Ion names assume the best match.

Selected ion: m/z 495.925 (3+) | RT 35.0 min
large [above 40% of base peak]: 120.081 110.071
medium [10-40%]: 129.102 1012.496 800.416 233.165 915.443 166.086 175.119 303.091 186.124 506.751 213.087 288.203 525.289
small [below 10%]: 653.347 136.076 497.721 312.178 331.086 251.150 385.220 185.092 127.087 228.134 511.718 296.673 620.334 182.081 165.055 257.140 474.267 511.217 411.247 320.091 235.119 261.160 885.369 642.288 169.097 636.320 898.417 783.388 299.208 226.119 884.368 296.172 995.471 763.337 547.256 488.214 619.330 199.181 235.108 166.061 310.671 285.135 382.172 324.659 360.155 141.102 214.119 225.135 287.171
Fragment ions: {"y1": 175.119, "y2": 312.178, "y3": 411.247, "y4": 525.289, "y5": 653.347, "y6": 800.416, "y7": 915.443, "y8": 1012.496, "y8(2+)": 506.751, "b2": 261.160, "b5": 474.267, "y5-17": 636.320, "y6-17": 783.388, "y7-17": 898.417, "y8-17": 995.471, "a2": 233.165, "PD-28 internal": 185.092, "NV-28 internal": 186.124, "PD internal": 213.087, "NV internal": 214.119, "LGG internal": 228.134, "PDF internal": 360.155, "PDFQ internal": 488.214, "imm(H)": 110.071, "imm(F)": 120.081}
Hits:
1. FLGGVPDFQNVHR | 99%
Monoisotopic mass: 1484.7524 Da
Share of listed intensity explained: 64%
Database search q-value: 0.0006
Protein match: Basement membrane-specific heparan sulfate proteoglycan core protein (O3P69_003490, A0AAW0UMJ9)
Organism: Scylla paramamosain
Cleavage: one end was not made by the enzyme
Stretches of unproven order: F1-L2, G3-V5

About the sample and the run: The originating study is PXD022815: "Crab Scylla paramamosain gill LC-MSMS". Source species: Scylla paramamosain. Gill proteins extracted with 8 M urea and sonication, cleaned up, separated by SDS-PAGE in five fractions, in-gel trypsin digestion, fractions pooled; C18 nanoLC with 194 min gradient on Orbitrap Fusion Lumos, DDA HCD; MaxQuant LFQ. enzyme=trypsin. Peptides were fragmented with HCD and the spectra were recorded on Orbitrap Fusion Lumos.